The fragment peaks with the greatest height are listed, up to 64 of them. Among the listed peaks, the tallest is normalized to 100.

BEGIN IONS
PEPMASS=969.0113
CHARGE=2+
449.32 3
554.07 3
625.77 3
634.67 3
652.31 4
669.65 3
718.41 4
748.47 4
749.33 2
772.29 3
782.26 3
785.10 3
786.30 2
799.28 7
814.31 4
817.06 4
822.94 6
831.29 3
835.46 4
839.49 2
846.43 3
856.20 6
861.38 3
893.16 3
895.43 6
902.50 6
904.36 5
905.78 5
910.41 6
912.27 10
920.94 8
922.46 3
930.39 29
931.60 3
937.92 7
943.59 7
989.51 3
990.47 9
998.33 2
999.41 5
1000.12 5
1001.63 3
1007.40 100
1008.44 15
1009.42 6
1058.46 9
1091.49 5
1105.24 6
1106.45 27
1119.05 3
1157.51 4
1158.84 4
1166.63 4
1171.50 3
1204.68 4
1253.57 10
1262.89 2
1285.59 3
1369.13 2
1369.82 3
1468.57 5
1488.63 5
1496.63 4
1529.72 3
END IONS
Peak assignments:
910.41  y8
1007.40  y9 +P
1106.45  y10 +V
1253.57  y11 +F
1468.57  y13 +SQ
912.27  y16^2+ +LEI
831.29  b7
930.39  b8 +V
1488.63  b13
990.47  y9-17
814.31  b7-17
1008.44  y9 isotope
Possible peptides: {"LLEISQFVPNM[Oxidation]SITNSK": "confident, 99%"}
Monoisotopic mass: 1935.9976 Da
Cleavages seen: 7 of 16
Protein: GTPase-activating protein BEM2/IPL2 (BEM2, P39960)
Protein's organism: Saccharomyces cerevisiae
Residues the ladder does not order: L2-I4, S5-Q6, N10-I13, T14-K17

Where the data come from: The sample analysed here came from Saccharomyces cerevisiae. His6-Ssa1 affinity purification; SDS-PAGE gel plug, reduction, alkylation, trypsin digestion; C8 trap and C18 nano-LC 90 min gradient; Q Exactive Orbitrap data-dependent HCD MS/MS; MaxQuant LFQ. Peptides were generated by digestion with trypsin. MS2 resolution: low (0.5 m/z tolerance).